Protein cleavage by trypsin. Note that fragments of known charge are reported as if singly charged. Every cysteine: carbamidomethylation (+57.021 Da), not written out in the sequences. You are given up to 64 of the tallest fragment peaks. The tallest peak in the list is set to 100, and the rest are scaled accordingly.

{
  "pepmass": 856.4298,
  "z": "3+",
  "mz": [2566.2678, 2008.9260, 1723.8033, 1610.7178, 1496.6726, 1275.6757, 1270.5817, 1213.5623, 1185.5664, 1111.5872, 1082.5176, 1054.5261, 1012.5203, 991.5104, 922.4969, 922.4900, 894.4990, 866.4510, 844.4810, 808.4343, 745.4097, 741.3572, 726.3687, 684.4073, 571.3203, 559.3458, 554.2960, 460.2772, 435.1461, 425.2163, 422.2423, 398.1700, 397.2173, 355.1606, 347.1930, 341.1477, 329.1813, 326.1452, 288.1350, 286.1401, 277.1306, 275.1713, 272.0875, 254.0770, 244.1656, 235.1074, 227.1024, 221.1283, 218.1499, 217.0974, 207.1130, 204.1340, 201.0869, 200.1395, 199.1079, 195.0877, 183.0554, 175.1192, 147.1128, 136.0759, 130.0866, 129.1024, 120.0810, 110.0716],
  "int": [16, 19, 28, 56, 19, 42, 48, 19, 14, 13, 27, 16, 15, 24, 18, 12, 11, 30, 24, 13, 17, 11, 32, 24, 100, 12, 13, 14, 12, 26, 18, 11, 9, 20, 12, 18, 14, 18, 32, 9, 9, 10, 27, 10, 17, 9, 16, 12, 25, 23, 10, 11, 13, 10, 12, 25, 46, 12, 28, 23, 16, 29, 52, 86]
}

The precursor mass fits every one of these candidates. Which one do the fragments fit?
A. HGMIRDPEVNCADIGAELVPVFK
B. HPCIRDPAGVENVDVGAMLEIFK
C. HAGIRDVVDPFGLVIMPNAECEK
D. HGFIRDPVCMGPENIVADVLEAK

Select D (HGFIRDPVCMGPENIVADVLEAK). Matched b and y ions: 2 for A, 2 for B, 1 for C and 17 for D.

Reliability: 99%
Labelled peaks: 110.0716 is Imm-H, 120.0810 is Imm-F, 129.1024 is y1-H2O, 130.0866 is y1-NH3, 147.1128 is y1, 195.0877 is b2, 199.1079 is PE-CO internal, 200.1395 is y2-H2O, 201.0869 is EA internal, 218.1499 is y2, 227.1024 is PE internal, 286.1401 is VAD internal, 329.1813 is y3-H2O, 341.1477 is PEN internal, 347.1930 is y3, 398.1700 is GPEN internal, 460.2772 is y4, 559.3458 is y5, 726.3687 is b6, 745.4097 is y7, 844.4810 is y8, 894.4990 is a8, 922.4900 is b8, 1054.5261 is a9, 1082.5176 is b9, 1185.5664 is a10, 1213.5623 is b10, 1270.5817 is b11, 1496.6726 is b13, 1610.7178 is b14, 1723.8033 is b15, 2008.9260 is b18